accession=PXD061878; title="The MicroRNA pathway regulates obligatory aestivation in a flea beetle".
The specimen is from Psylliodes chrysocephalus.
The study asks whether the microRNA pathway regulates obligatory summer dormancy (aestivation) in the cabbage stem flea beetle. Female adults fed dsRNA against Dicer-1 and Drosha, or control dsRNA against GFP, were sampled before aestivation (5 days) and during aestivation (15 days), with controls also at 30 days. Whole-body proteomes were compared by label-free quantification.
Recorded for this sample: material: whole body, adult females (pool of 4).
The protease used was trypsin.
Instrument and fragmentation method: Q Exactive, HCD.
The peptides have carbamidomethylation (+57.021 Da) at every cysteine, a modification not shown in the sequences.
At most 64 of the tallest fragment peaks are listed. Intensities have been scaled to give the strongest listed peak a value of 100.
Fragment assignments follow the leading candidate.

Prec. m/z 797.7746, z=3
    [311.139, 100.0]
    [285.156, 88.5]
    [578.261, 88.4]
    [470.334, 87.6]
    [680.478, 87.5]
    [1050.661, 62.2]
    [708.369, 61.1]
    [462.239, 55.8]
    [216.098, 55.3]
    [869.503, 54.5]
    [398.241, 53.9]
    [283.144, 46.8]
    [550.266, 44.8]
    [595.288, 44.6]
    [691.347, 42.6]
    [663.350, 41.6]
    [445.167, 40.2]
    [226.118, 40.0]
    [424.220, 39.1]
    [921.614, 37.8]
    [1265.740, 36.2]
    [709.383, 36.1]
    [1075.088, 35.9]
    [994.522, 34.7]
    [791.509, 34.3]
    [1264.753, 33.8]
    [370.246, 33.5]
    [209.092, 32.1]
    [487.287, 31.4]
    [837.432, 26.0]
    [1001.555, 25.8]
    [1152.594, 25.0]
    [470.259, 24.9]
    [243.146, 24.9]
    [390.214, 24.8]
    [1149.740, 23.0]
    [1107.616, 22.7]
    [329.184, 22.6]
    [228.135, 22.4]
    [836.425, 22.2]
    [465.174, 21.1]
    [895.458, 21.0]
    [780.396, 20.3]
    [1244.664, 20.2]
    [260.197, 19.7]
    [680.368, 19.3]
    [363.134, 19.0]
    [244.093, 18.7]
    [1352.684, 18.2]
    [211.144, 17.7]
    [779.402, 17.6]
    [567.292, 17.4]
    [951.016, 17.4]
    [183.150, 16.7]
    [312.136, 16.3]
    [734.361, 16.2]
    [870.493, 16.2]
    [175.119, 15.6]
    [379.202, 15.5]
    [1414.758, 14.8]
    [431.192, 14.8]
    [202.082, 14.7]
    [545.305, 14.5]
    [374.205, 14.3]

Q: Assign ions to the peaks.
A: y2 +LK (260.197) | y6 (709.383) | y8 +AD (895.458) | y9 +V (994.522) | y10 +L (1107.616) | y11 +H (1244.664) | y13 +GI (1414.758) | y16 2+ +PLL (869.503) | y18 2+ +TY (1001.555) | y19 2+ +F (1075.088) | b2 +NK (243.146) | b3 +F (390.214) | y10-H2O 2+ (545.305) | b2-NH3 (226.118) | b7-NH3 2+ (424.220) | int YPL (374.205)

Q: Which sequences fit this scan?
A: NKFTYPLLGIHLVADYGQTLK (confidence 99%)

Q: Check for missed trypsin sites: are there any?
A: The missed-cleavage count is 1, with no cut after K2.

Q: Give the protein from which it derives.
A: Apolipophorin (PSYICH_LOCUS3168, A0A9P0CET2), residues 1252 to 1272.

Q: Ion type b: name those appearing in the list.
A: b2 and b3.